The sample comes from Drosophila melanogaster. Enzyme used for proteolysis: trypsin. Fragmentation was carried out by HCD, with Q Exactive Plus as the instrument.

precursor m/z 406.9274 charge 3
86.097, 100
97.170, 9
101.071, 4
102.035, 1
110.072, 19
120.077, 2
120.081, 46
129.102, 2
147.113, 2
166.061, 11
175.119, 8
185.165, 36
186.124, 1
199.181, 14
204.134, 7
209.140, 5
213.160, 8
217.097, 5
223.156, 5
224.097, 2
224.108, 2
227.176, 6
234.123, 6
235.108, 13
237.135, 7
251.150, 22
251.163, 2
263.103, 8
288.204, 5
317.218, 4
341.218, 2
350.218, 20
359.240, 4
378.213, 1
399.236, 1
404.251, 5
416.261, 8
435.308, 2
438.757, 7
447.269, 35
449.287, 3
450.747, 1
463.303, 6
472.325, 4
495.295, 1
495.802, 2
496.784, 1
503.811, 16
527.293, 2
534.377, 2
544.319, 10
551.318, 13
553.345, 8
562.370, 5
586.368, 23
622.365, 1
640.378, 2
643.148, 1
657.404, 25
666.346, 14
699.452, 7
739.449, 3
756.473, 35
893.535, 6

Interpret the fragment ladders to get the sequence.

Taking the precursor at m/z 406.9274 with its charge of 3+, we get a neutral mass of 1217.760 Da.

y series, C-terminal end first, starting from the mass of water plus a proton (19.018):
y1 175.119: +156.101 = R
y2 288.204: +113.085 = L/I
y3 416.261: +128.057 = Q
y4 544.319: +128.058 = Q
y5 657.404: +113.085 = L/I
y6 756.473: +99.069 = V
y7 893.535: +137.062 = H
From the last y ion to the intact peptide (MH+): 325.23 = a gap of unknown composition

In the b series, reading runs from the N-terminus and begins at a proton (1.007):
b2 213.160: +212.153 = a gap, perhaps L/I + V
b4 463.303: +250.143 = a gap, perhaps H + L/I
b5 562.370: +99.067 = V

Between the cleavages of b 213.160 and y 893.535, by the precursor mass: 113.08 = L/I

From these steps alone: [gap 212.153]LHVLQQLR. L stands for leucine or isoleucine, which have the same mass.

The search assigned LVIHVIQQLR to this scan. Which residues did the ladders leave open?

Gap 212.153 -> LV (212.152)
The whole peptide comes to 1217.761 Da, against 1217.760 measured.

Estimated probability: 99%
Assigned peaks:
| m/z | ion |
|---|---|
| 86.097 | imm. L/I |
| 185.165 | a2 |
| 756.473 | y6 |
| 447.269 | y7 2+ |
| 657.404 | y5 |
| 251.150 | IH internal |
| 350.218 | VIH internal |
| 110.072 | imm. H |
| 503.811 | y8 2+ |
| 544.319 | y4 |
| 175.119 | y1 |
| 213.160 | b2 |
| 553.345 | y9 2+ |
| 416.261 | y3 |
| 237.135 | HV internal |
| 438.757 | y7-NH3 2+ |
| 463.303 | b4 |
| 893.535 | y7 |
| 288.204 | y2 |
| 209.140 | HV-CO internal |
| 223.156 | IH-CO internal |
| 562.370 | b5 |
| 101.071 | imm. Q |
| 449.287 | VIHV internal |
| 739.449 | y6-NH3 |
| 435.308 | a4 |
| 527.293 | y4-NH3 |
| 341.218 | VIQ internal |
| 534.377 | a5 |
| 640.378 | y5-NH3 |
| 399.236 | y3-NH3 |
| 495.295 | y8-NH3 2+ |